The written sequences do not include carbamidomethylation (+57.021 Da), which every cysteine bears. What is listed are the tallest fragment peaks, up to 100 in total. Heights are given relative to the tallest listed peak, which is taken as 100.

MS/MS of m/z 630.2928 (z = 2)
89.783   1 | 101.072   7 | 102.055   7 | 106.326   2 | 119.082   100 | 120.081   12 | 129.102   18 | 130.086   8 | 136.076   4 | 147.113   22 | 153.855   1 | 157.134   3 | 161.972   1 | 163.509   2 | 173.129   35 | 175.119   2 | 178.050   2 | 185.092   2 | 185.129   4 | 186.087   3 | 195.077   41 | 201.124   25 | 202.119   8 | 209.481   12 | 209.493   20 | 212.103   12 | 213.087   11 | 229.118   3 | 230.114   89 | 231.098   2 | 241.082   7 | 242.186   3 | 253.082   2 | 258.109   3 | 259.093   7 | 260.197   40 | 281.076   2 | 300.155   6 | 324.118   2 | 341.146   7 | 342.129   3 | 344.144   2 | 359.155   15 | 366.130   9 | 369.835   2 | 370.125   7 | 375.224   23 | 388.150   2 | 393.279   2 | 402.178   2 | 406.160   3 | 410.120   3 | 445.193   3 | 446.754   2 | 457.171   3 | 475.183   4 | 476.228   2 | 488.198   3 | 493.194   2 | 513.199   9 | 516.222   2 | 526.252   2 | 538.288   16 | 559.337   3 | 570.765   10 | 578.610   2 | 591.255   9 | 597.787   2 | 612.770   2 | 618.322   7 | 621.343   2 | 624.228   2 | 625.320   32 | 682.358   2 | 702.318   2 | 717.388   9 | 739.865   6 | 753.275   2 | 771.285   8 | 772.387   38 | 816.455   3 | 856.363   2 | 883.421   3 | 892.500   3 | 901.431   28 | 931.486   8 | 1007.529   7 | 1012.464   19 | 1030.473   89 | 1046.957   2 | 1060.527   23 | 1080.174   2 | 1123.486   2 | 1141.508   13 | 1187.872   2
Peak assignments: b2 (230.114), y8 (1030.473), y2 (260.197), y6 (772.387), y5 (625.320), y7 (901.431), internal-DL-CO (201.124), y3 (375.224), y1 (147.113), y8-H2O (1012.464), y1-H2O (129.102), y4 (538.288), b3 (359.155), y9-NH3 (1141.508), F immonium (120.081), b2-H2O (212.103), b2-NH3 (213.087), y9-H2O 2+ (570.765), internal-FSYD (513.199), internal-SYD (366.130), y1-NH3 (130.086), a2 (202.119), internal-EE-H2O (241.082), internal-EE (259.093), E immonium (102.055), b3-H2O (341.146), Q immonium (101.072), Y immonium (136.076), y2-H2O (242.186), b3-NH3 (342.129), y7-H2O (883.421), internal-EEF (406.160), internal-QE (258.109), internal-DL (229.118), b4 (488.198), internal-EEF-H2O (388.150), internal-EE-CO (231.098), internal-EEFS (493.194)
Assignment: TQEEFSYDLK
Certainty: 99%
Elemental formula: C56H82N12O21
Calculated monoisotopic mass: 1258.5717 Da
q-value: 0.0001
Source protein: ATP-binding protein (rfbB, P74730)
Taxon: Synechocystis sp.
Precursor neutral mass: 1258.571 Da

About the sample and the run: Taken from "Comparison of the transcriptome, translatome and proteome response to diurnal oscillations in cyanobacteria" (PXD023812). Sampled organism(s): Synechocystis sp. PCC 6803 substr. GT-I. Sample conditions: strain: PCC 6803 substrain GT-I; material: cells; medium: BG-11; setting: turbidostat photobioreactor, artificial day-night light regime, 7% CO2. Proteins were proteolysed with trypsin. The measurements used Q Exactive HF as the mass spectrometer and HCD for fragmentation.